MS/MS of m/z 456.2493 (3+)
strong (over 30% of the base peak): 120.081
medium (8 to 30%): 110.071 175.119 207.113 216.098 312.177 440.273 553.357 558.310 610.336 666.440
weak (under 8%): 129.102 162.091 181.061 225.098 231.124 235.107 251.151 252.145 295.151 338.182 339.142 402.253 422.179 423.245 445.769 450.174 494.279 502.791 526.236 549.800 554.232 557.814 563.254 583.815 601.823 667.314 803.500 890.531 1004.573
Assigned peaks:
immonium F 120.081
y4 553.357
y5 666.440
y1 175.119
y3 440.273
a2 207.113
y2 312.177
immonium H 110.071
y9-NH3^2+ 558.310
y10^2+ 610.336
SQ internal 216.098
y6 803.500
y6^2+ 402.253
y8 1004.573
y7 890.531
SH internal 225.098
y8^2+ 502.791
y9-H2O^2+ 557.814
y7^2+ 445.769
y2-NH3 295.151
b2 235.107
HL internal 251.151
NSH internal 339.142
y10-NH3^2+ 601.823
y3-NH3 423.245
y8-NH3^2+ 494.279
SHL internal 338.182
Putative peptide: FSQNSHLIKHR (confidence 99%)
Modifications: none
Monoisotopic mass: 1365.7266 Da
Mass error: -0.4 ppm
Intensity explained: 87%
Bond coverage: 10 of 10
Residues whose order the peaks leave open: none

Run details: Experimental condition: run type: standard. The spectra were recorded with HCD fragmentation. Origin: chemical peptide synthesis.